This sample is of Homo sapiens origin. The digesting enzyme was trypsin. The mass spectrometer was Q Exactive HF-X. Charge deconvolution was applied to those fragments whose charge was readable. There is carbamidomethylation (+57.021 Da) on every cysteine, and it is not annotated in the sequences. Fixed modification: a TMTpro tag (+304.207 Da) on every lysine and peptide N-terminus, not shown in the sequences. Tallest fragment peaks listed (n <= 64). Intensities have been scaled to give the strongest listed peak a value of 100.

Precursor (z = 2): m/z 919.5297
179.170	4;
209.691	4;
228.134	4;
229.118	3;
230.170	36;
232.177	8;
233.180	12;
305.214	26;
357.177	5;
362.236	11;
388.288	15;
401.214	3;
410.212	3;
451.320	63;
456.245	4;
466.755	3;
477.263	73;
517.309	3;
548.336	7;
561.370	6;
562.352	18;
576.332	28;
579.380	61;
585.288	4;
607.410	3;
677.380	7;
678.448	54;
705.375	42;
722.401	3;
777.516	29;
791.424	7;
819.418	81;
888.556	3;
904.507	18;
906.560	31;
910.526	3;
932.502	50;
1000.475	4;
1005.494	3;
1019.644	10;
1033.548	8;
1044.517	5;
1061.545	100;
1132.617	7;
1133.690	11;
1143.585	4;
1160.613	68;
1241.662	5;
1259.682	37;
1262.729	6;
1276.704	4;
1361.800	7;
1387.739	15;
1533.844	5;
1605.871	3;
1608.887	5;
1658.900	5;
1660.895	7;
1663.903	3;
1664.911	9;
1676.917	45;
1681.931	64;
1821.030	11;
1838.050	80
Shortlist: {"GDVENIEVVQK": "99%"}
Elemental formula: C68[13C]14H138N16[15N]4O26
Precursor error: +0.3 ppm
Explained intensity: 79%
Neutral mass: 1837.045 Da
Residues whose order the peaks leave open: none
Labelled peaks: [(1061.545, "b7"), (819.418, "b5"), (1838.050, "precursor"), (477.263, "b2"), (1160.613, "b8"), (451.320, "y1"), (579.380, "y2"), (678.448, "y3"), (932.502, "b6"), (705.375, "b4"), (1259.682, "b9"), (906.560, "y5"), (777.516, "y4"), (576.332, "b3"), (305.214, "cleaved tag"), (562.352, "y2-NH3"), (904.507, "a6"), (1387.739, "b10"), (362.236, "b1"), (1133.690, "y7"), (1019.644, "y6"), (1033.548, "a7"), (677.380, "a4"), (791.424, "a5"), (1361.800, "y9"), (548.336, "a3"), (1132.617, "a8"), (1262.729, "y8"), (561.370, "y2-H2O"), (1044.517, "b7-NH3"), (357.177, "internal ENI"), (1241.662, "b9-H2O"), (456.245, "internal VENI"), (1143.585, "b8-NH3"), (228.134, "internal NI"), (910.526, "precursor-H2O²⁺"), (888.556, "y5-H2O"), (229.118, "internal VE")]